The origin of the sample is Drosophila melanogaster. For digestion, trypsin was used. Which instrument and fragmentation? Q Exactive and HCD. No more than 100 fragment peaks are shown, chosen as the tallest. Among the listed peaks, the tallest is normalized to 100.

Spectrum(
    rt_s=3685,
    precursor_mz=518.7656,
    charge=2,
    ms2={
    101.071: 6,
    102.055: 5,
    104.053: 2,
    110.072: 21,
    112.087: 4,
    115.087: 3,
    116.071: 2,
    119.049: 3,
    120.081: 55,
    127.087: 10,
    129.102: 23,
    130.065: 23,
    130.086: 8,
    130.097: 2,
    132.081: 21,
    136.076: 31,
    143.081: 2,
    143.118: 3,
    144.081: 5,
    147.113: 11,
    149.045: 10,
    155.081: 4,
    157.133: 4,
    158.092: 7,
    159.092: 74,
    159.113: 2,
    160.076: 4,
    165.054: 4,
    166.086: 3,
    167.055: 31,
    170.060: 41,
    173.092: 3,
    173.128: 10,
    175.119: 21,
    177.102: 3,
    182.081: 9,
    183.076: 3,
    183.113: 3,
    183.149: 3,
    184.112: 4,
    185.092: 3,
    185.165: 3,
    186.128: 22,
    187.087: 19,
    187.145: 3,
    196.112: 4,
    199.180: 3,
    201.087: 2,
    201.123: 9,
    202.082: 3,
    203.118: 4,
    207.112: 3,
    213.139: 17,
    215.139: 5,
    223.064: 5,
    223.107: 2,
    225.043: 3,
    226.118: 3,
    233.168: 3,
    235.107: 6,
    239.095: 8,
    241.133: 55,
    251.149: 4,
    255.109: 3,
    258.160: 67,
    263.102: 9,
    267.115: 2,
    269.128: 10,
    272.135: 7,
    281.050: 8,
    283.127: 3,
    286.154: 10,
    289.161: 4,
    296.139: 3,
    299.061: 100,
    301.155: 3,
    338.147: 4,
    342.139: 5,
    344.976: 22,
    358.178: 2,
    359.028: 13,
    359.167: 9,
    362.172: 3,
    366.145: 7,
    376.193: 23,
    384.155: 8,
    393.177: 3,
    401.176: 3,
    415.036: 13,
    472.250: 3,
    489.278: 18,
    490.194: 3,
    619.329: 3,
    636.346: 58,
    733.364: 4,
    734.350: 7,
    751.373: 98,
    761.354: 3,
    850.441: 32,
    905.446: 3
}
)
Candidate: WVDFLSNR
Conf.: 0.99
Could also be: none
Formula: C48H69N13O13
Matched intensity: 44%
Bonds covered: 7 of 7
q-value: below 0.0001
Neutral mass: 1035.517 Da
Marked peaks: 751.373: y6; 159.092: W immonium; 258.160: a2; 636.346: y5; 120.081: F immonium; 850.441: y7; 376.193: y3; 175.119: y1; 489.278: y4; 173.128: LS-CO internal; 286.154: b2; 263.102: DF internal; 201.123: LS internal; 359.167: y3-NH3; 734.350: y6-NH3; 158.092: y1-NH3; 272.135: y2-NH3; 235.107: DF-CO internal; 112.087: R-NH3 immonium; 289.161: y2; 733.364: y6-H2O; 362.172: VDF internal; 472.250: y4-NH3; 202.082: SN internal; 183.113: LS-H2O internal